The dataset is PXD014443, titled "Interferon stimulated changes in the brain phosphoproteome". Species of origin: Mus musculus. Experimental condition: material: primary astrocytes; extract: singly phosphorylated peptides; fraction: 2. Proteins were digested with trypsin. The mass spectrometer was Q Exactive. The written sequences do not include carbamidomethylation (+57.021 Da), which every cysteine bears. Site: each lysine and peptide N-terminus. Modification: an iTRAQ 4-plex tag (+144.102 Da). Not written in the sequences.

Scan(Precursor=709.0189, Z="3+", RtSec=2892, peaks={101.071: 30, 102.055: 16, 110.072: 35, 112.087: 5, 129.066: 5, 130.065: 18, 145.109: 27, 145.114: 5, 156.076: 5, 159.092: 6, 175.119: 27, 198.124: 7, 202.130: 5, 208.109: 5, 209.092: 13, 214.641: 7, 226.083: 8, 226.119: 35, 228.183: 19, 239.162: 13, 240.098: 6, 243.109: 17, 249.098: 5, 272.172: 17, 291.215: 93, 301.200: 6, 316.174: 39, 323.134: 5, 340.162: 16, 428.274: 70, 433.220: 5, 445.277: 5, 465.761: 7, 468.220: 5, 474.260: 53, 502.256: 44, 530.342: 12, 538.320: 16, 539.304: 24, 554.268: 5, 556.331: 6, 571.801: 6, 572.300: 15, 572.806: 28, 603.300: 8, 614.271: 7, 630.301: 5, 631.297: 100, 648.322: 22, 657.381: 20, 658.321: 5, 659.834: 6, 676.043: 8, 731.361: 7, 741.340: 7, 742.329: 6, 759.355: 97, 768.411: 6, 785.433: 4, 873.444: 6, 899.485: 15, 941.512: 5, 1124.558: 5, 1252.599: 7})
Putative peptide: GNWEQPQNQNQTQHK
Confidence: near certain, 99%
PTMs: only the fixed ones
Molecular formula: C84[13C]6H137N29[15N]2O29
Monoisotopic mass: 2124.0340 Da
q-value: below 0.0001
Measured neutral mass: 2124.035 Da
Peak assignments:
631.30	b4+
759.36	b5+
291.22	y1+
428.27	y2+
474.26	a3+
502.26	b3+
316.17	b2+
110.07	imm H
226.12	int(QP)
101.07	imm Q
145.11	intact tag
539.30	y3-NH3+
657.38	y4+
243.11	int(QN)
340.16	int(PQN)
538.32	y3-H2O+
102.06	imm E
899.49	y6+
603.30	a4+
614.27	b4-NH3+
741.34	b5-H2O+
214.64	y2++
731.36	a5+
198.12	int(QP-CO)
159.09	imm W
556.33	y3+
768.41	y5-NH3+
742.33	b5-NH3+
202.13	b1+
468.22	int(QPQN)
1124.56	y8-NH3+
785.43	y5+